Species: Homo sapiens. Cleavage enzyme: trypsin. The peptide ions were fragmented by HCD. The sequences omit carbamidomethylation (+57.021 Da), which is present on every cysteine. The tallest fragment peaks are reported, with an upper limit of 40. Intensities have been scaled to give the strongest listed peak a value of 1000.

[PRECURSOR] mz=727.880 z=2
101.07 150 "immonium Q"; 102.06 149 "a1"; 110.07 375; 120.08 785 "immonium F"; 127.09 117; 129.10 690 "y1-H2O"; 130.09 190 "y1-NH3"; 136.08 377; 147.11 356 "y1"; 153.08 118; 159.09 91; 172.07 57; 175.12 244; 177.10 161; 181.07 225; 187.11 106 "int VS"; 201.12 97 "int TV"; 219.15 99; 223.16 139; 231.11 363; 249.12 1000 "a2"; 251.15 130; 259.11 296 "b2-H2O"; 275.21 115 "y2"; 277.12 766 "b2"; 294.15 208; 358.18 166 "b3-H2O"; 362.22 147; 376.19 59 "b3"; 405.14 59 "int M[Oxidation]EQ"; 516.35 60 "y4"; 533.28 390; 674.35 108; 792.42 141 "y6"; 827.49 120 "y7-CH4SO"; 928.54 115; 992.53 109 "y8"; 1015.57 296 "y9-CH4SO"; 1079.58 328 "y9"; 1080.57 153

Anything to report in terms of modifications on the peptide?
The answer is yes: oxidation on M7.

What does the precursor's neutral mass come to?
With 1.00728 as the proton mass, (m/z − 1.00728) × 2 = 1453.745 Da.

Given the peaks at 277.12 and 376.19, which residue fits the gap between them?
The residue mass of valine (V) is 99.07, which matches the gap of 99.07.

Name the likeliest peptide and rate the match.
- EFVSTVM[Oxidation]EQLKK | 99%